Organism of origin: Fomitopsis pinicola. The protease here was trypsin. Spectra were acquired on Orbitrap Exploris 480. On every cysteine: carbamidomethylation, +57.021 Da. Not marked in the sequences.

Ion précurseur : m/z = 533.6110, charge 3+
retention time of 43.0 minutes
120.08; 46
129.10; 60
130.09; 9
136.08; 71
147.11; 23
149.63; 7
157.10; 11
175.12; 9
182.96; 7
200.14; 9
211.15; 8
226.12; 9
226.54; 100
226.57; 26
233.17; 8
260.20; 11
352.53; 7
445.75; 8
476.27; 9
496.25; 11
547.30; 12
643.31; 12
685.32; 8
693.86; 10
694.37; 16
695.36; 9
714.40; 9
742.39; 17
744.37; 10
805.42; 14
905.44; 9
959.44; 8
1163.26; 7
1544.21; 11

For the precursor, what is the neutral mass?
The expression (m/z − 1.00728) × 3 evaluates to 1597.811 Da.

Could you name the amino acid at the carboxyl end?
K, lysine.

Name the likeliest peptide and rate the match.
- SSSRPGAVYFASELK (99%)

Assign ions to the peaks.
136.08: Y immonium, 129.10: y(1)-18, 120.08: F immonium, 147.11: y(1), 742.39: b(8), 694.37: y(6), 643.31: b(7), 547.30: y(5), 260.20: y(2), 226.12: int PGA, 476.27: y(4), 130.09: y(1)-17, 905.44: b(9)

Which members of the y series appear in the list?
y1, y2, y4, y5 and y6.

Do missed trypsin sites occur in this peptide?
Count: 0.